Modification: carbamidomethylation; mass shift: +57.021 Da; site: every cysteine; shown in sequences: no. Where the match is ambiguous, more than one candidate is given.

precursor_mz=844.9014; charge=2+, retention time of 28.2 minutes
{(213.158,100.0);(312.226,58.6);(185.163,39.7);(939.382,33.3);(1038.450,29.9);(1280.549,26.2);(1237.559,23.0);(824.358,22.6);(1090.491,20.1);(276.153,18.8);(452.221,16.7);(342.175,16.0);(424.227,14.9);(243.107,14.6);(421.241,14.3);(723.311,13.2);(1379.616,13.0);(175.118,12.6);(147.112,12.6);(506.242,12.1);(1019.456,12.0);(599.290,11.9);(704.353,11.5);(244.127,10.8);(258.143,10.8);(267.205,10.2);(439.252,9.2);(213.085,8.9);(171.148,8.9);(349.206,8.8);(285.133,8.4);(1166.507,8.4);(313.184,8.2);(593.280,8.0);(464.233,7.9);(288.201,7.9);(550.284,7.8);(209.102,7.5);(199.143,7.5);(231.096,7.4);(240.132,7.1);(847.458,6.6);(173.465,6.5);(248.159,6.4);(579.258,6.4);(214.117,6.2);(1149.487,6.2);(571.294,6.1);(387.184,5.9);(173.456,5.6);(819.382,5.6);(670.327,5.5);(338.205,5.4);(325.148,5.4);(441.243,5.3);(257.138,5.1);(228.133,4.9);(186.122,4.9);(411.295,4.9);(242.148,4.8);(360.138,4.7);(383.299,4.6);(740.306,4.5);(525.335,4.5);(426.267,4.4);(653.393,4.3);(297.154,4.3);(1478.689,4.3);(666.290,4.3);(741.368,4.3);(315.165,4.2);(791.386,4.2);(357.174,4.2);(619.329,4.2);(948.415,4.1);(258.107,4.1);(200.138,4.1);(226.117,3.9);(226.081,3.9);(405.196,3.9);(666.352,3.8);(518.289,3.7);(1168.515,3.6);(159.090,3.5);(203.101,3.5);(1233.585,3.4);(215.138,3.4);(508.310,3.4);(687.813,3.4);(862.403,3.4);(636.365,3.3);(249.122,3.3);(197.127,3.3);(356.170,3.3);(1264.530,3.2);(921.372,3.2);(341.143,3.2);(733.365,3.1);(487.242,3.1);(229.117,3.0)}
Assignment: SGVAHFAAEDGEETLR
Match confidence: secure, 99%
Elemental formula: C71H109N21O27 | Monoisotopic mass: 1687.7802 Da | Cleavages seen: 11 of 15 | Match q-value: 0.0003 | Neutral mass: 1687.788 Da | Residues whose order the peaks leave open: S1-V3, G11-E12, E13-T14
Fragment annotation:
- y1 +R, 175.118
- y2 +L, 288.201
- y4 +ET, 518.289
- y6 +GE, 704.353
- y7 +D, 819.382
- y8 +E, 948.415
- y9 +A, 1019.456
- y10 +A, 1090.491
- y11 +F, 1237.559
- y12^2 +H, 687.813
- b3 +SGV, 244.127
- b4 +A, 315.165
- b5 +H, 452.221
- b6 +F, 599.290
- b7 +A, 670.327
- b8 +A, 741.368
- b3-H2O, 226.117
- b4-H2O, 297.154
- a5, 424.227
- a6, 571.294

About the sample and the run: The sample: organism: mouse gut microbiome with Escherichia coli spike-in; material: feces peptides spiked with E. coli peptides; treatment: 13C-labeled E. coli peptide spike-in; dose: 50 atom% 13C. The digestion used trypsin. Acquired on Orbitrap Fusion with HCD.